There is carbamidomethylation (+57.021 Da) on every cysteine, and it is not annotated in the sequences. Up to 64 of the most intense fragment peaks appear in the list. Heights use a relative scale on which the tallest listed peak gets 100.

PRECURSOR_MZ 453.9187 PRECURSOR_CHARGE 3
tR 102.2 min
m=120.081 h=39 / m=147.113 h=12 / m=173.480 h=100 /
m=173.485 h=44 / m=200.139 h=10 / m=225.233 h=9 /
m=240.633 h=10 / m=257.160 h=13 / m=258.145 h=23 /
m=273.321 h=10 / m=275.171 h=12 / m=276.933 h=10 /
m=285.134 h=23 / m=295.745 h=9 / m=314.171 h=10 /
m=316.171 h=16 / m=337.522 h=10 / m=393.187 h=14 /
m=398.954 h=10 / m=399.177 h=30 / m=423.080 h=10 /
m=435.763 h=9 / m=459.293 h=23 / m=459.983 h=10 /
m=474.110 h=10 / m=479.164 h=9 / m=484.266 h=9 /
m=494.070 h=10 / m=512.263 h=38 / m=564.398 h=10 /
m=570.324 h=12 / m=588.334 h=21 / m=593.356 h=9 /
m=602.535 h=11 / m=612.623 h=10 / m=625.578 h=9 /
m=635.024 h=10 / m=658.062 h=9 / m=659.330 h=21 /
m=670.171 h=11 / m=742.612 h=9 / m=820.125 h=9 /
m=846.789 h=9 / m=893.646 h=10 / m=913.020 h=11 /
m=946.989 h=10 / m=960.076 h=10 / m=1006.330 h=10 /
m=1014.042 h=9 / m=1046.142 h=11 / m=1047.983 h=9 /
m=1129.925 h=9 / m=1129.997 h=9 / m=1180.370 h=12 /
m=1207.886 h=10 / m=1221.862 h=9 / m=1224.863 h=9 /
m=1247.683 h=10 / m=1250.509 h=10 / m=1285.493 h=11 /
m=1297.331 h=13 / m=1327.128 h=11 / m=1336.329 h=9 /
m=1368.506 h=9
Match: FHNLFLEALQK (confident)
PTMs: none
Chemical formula: C65H98N16O16
Calculated mass: 1358.7347 Da
Explained intensity: 31%
Bond coverage: 8 of 10
Protein match: Flavodoxin-like domain-containing protein (CHLRE_16g691800v5, A0A2K3CSH6)
Position in protein: 128-138
Species: Chlamydomonas reinhardtii
Precursor neutral mass: 1358.734 Da
Ion assignments:
- imm F, 120.08
- b4, 512.26
- b3, 399.18
- y2-NH3, 258.15
- b2, 285.13
- y4, 459.29
- b5, 659.33
- y5, 588.33
- y2-H2O, 257.16
- y2, 275.17
- y1, 147.11
- y5-H2O, 570.32
- LEA internal, 314.17
- a4, 484.27

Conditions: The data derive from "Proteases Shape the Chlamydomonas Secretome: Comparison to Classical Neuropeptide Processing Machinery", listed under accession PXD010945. Sample source (organism): Chlamydomonas reinhardtii. Soluble secretome of mating Chlamydomonas reinhardtii gametes (plus and minus mixed) was analysed to find proteases and cleaved extracellular matrix proteins such as pherophorins. Proteins were fractionated by SDS-PAGE gel slices and identified by LC-MS/MS. Runs are replicate secretome preparations without a comparison between conditions. The sample: material: soluble secretome of mating gametes; extract: SDS-PAGE gel slice, tryptic digest. Digestion: trypsin. The instrument in this experiment was Orbitrap Fusion; ions were fragmented by HCD.